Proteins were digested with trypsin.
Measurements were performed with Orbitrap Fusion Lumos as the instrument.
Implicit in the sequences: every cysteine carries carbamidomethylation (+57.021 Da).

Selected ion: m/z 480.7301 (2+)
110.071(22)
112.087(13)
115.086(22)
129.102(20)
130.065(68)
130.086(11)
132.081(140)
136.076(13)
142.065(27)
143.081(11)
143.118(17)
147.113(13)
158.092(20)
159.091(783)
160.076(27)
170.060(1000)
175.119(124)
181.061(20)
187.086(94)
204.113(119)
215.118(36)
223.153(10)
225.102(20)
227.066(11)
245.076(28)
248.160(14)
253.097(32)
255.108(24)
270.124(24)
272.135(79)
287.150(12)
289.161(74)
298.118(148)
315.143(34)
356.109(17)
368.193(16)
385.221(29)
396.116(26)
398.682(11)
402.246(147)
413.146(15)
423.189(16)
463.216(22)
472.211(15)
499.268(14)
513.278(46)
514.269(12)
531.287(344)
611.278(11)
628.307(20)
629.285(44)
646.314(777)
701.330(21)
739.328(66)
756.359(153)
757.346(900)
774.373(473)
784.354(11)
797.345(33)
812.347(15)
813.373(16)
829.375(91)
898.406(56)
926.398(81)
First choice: WQDELNR
Chance of being right: 0.99
Next best: none
Chemical formula: C41H61N13O14; Precursor error: -0.5 ppm; Observed mass: 959.446 Da; Order taken from the database: none
Assignments:
| m/z | ion |
|---|---|
| 757.346 | y6-NH3 |
| 159.091 | immonium W |
| 646.314 | y5 |
| 774.373 | y6 |
| 531.287 | y4 |
| 756.359 | y6-H2O |
| 298.118 | b2-NH3 |
| 402.246 | y3 |
| 175.119 | y1 |
| 272.135 | y2-NH3 |
| 289.161 | y2 |
| 513.278 | y4-H2O |
| 629.285 | y5-NH3 |
| 315.143 | b2 |
| 385.221 | y3-NH3 |
| 245.076 | internal-DE |
| 628.307 | y5-H2O |
| 158.092 | y1-NH3 |
| 472.211 | precursor-NH3++ |
| 413.146 | b3-NH3 |
| 112.087 | immonium R-NH3 |
| 287.150 | a2 |
| 227.066 | internal-DE-H2O |